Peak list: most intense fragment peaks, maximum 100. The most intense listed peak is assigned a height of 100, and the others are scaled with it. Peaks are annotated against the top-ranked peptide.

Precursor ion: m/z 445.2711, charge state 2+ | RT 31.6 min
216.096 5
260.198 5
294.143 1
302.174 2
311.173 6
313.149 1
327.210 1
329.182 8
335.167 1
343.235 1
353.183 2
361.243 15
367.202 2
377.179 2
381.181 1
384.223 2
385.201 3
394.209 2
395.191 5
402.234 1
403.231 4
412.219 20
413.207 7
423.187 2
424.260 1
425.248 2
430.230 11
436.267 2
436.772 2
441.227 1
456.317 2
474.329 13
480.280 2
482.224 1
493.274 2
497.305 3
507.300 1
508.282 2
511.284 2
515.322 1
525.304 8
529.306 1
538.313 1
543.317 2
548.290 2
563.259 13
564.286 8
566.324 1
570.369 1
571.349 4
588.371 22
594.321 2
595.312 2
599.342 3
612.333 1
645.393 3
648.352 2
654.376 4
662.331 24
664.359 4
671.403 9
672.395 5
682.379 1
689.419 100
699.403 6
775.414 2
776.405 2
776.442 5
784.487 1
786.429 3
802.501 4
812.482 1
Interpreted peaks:
216.096: int TN
260.198: y2
302.174: b3
311.173: int LTN-H2O
329.182: int LTN
343.235: y3-H2O
361.243: y3
430.230: int TNLT
436.267: prec-H2O^2
456.317: y4-H2O
474.329: y4
511.284: b5-H2O
529.306: b5
570.369: y5-H2O
571.349: y5-NH3
588.371: y5
612.333: b6-H2O
671.403: y6-H2O
672.395: y6-NH3
689.419: y6
784.487: y7-H2O
802.501: y7
Proposed peptide: SLTNLTLK
Est. probability: 0.99
Competing matches: none
Modified residues: none
Elemental formula: C39H72N10O13
Theoretical neutral mass: 888.5280 Da
Mass error: -0.4 ppm
Bonds covered: 6 of 7
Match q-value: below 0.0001
Protein match: Glutamyl-tRNA(Gln) amidotransferase subunit A (gatA, B8GZJ5)
Position in protein: 2-9
Measured neutral mass: 888.528 Da
Order not fixed by the main ion series: L7-K8
Looks chimeric with: LIVC(+57.02)IDR/2 at m/z 444.75, with y3 403.231, y4 563.259, y5 662.331, y6 775.414

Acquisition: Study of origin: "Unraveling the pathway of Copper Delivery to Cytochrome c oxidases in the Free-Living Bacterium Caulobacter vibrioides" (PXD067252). This sample is of Caulobacter vibrioides NA1000 origin. Conditions of this sample: strain: NA1000; material: whole cells. The enzyme used for digestion was trypsin. The mass spectrometer was timsTOF Pro.